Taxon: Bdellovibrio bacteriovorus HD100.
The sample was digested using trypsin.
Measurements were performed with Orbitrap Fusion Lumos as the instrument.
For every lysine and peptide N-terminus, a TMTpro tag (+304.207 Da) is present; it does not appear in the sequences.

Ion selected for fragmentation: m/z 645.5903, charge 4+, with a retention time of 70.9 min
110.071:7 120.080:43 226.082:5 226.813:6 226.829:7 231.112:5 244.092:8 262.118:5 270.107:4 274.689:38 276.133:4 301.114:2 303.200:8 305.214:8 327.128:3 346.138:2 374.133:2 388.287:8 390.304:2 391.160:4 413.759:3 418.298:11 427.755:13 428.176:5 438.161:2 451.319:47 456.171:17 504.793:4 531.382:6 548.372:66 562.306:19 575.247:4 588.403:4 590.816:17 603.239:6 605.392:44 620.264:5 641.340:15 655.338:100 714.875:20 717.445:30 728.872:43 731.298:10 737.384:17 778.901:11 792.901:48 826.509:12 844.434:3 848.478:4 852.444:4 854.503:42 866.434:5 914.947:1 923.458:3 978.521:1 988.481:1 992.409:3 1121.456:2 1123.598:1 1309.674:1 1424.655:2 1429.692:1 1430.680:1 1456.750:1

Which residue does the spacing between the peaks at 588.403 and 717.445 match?
The gap comes to 129.042. The residue that fits is glutamate (E), residue mass 129.043.

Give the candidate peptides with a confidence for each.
{"ILGEHPGDGEFQFNEGPK": "99%"}

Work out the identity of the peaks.
110.071 immonium H; 120.080 immonium F; 226.082 int(NE-H2O); 244.092 int(NE); 262.118 int(FN); 270.107 int(PGD); 274.689 y(2)++; 276.133 int(FQ); 301.114 int(NEG); 303.200 y(3)++; 305.214 intact tag; 327.128 int(PGDG); 390.304 a(1); 391.160 int(FNE); 418.298 b(1); 427.755 b(5)++; 451.319 y(1); 456.171 int(PGDGE); 504.793 b(7)++; 531.382 b(2); 548.372 y(2); 562.306 b(8)++; 588.403 b(3); 590.816 b(9)++; 603.239 int(PGDGEF); 605.392 y(3); 655.338 b(10)++; 717.445 b(4); 728.872 b(11)++; 792.901 b(12)++; 826.509 a(5); 848.478 y(5); 854.503 b(5); 866.434 b(13)++; 914.947 b(14)-NH3++; 923.458 b(14)++; 978.521 y(6)-NH3; 1123.598 b(8); 1309.674 b(10)